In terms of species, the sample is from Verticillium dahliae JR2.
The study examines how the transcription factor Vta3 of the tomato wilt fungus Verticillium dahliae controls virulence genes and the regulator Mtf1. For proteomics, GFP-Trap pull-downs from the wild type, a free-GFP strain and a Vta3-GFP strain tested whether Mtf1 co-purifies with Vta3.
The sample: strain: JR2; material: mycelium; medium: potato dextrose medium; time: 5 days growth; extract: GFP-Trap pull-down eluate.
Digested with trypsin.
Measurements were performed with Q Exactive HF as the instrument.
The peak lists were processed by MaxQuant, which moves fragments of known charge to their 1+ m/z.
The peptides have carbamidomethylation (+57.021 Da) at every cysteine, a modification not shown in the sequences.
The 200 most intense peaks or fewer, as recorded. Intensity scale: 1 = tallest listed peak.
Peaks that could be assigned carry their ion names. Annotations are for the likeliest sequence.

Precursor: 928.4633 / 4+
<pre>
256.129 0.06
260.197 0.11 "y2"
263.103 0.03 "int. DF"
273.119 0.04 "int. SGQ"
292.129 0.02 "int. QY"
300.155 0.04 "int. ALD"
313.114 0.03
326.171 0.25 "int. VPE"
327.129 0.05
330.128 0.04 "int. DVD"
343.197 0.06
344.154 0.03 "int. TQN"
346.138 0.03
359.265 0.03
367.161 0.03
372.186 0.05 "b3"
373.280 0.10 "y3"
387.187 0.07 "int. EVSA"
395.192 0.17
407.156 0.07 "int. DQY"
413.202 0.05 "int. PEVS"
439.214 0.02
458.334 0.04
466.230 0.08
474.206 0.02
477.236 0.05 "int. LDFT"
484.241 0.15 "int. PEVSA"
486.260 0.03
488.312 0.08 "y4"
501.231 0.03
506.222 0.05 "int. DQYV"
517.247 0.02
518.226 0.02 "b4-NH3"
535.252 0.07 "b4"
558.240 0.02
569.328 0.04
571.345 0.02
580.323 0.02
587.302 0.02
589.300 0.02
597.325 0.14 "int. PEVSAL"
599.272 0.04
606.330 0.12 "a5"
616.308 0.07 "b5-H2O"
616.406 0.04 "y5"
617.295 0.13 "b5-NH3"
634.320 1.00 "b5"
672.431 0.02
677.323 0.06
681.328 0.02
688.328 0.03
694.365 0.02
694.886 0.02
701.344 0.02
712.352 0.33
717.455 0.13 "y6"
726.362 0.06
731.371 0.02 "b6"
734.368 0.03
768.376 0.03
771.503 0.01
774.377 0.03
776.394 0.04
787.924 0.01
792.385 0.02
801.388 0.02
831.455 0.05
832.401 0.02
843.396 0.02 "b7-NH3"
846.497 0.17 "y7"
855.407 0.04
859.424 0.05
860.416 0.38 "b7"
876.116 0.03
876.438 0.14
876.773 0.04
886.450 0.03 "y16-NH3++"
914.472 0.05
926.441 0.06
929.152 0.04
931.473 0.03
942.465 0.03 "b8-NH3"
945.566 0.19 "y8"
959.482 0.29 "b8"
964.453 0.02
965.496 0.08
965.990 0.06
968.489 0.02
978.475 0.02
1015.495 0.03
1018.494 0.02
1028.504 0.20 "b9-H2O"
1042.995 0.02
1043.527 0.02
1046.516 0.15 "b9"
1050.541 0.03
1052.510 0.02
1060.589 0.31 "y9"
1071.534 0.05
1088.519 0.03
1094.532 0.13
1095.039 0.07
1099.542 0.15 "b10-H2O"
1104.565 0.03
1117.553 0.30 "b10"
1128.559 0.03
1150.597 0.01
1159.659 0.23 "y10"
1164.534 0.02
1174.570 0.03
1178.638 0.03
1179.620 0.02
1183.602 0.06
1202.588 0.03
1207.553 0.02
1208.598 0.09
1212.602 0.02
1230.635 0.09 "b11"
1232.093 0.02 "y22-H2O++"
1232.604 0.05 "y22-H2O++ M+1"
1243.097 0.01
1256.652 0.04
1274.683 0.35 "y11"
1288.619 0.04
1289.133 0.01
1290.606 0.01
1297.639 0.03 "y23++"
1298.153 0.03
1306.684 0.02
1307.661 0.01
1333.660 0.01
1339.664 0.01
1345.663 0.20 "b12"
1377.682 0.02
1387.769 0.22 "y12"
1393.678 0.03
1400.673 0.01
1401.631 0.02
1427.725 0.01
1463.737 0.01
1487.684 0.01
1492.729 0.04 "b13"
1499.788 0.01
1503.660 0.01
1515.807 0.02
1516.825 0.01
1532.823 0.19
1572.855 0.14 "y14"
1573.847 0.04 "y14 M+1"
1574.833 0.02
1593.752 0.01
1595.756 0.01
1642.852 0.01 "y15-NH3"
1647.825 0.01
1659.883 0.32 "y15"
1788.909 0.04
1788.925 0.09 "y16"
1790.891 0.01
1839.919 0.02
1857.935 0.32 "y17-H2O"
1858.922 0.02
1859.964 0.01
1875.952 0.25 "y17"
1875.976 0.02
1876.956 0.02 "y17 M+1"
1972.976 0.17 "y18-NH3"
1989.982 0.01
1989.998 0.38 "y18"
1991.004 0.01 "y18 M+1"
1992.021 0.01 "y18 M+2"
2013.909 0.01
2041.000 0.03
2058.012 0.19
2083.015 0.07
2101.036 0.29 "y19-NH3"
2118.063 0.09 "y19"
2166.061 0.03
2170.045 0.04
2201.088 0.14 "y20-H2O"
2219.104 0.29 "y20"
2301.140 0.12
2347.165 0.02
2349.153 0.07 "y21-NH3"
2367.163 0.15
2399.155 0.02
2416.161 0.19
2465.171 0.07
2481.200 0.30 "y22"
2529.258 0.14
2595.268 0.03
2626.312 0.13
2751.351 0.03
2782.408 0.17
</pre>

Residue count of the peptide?
Residues: 33.

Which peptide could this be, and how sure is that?
KDQYVPEVSALDFTQNSESGQLDVDVETKDLLK, probability 0.99

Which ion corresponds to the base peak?
It is b5 at m/z 634.320: the first 5 residues (KDQYV), charge 1+.

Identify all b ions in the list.
b3, b4, b5, b6, b7, b8, b9, b10, b11, b12 and b13.